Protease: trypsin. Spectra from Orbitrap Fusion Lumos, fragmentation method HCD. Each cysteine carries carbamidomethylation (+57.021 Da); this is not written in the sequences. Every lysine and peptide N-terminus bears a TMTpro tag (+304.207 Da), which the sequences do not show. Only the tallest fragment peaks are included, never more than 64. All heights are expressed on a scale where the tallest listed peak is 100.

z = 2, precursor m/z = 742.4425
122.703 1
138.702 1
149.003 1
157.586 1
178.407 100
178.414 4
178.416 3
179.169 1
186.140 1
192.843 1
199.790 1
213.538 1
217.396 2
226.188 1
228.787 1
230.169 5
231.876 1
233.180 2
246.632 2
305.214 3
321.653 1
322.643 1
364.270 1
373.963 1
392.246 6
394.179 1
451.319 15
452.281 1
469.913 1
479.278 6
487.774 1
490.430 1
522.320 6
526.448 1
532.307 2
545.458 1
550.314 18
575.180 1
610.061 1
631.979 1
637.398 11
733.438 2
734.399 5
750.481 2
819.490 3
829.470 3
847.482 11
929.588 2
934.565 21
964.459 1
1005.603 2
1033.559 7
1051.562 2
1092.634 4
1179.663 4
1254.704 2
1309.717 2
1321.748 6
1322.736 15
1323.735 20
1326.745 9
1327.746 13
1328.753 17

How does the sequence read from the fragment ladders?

Given a precursor m/z of 742.4425 and a charge of 2+, the neutral mass equals 1482.870 Da.

From the C-terminus, the y series, with water plus one proton (19.018) as its origin:
y1 451.319: +432.301 = K(+304.21)
y2 637.398: +186.079 = W
y3 750.481: +113.083 = L/I
y5 934.565: +184.084 = a gap that may be P + S (this step gives no order)
y6 1005.603: +71.038 = A
y7 1092.634: +87.031 = S
Delta (MH+ - last y): 391.24 = S with the terminal +304.21

b series, read from the N-terminus, starting from a proton (1.007):
b1 392.246: +391.239 = S with the terminal +304.21
b2 479.278: +87.032 = S
b3 550.314: +71.036 = A
b5 734.399: +184.085 = a gap that may be P + S (this step gives no order)
b6 847.482: +113.083 = L/I
b7 1033.559: +186.077 = W
The last b ion falls 432.31 short of MH+ minus water, which corresponds to K(+304.21)

Partial sequence: SSA[184.085]LWK. Leu and Ile weigh the same, so both are written L.

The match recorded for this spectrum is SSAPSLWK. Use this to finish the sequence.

PS accounts for the 184.085 gap (calc. 184.085).
The whole peptide comes to 1482.869 Da, against 1482.870 measured.

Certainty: confident, 99%
Explained peaks: whole tag 305.214 | b1 392.246 | y1 451.319 | b2 479.278 | a3 522.320 | b3-H2O 532.307 | b3 550.314 | y2 637.398 | parent-H2O²⁺ 733.438 | b5 734.399 | y3 750.481 | a6 819.490 | b6-H2O 829.470 | b6 847.482 | y5 934.565 | y6 1005.603 | b7 1033.559 | y7 1092.634